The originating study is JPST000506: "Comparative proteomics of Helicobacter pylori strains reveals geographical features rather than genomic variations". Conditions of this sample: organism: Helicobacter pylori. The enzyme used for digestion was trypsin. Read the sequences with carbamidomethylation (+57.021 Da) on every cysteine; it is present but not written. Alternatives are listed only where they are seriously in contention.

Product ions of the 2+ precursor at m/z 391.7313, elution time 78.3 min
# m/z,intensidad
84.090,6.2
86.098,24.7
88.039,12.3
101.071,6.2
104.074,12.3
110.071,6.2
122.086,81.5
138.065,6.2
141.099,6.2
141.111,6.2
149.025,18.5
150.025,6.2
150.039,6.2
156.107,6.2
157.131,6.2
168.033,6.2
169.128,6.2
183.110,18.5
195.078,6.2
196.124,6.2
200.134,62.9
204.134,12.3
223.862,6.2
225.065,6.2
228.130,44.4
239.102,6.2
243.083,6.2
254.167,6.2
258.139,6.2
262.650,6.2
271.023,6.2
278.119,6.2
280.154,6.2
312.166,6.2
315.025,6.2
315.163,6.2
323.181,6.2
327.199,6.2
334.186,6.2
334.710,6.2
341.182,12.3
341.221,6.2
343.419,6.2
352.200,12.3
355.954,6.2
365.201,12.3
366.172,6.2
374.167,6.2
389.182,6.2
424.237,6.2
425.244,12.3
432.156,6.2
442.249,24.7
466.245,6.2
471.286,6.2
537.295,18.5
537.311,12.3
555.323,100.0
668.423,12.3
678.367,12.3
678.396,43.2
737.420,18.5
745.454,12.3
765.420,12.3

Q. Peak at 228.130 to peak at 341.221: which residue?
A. They sit 113.091 apart, and that matches leucine or isoleucine (L/I) (residue mass 113.084).

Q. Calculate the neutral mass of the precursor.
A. Multiplying (m/z − 1.00728) by 2 gives a neutral mass of 781.448 Da.

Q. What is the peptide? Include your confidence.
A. {"NILTHGK": "99%"}

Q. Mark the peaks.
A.
y5 555.32
a2 200.13
b2 228.13
imm. L/I 86.10
b4 442.25
y2 204.13
y3 341.18
int. LTH 352.20
b4-NH3 425.24
y5-H2O 537.31
y6 668.42
imm. H 110.07
y3-H2O 323.18
int. LTH-H2O 334.19
y6++ 334.71
b3 341.22
y4-H2O 424.24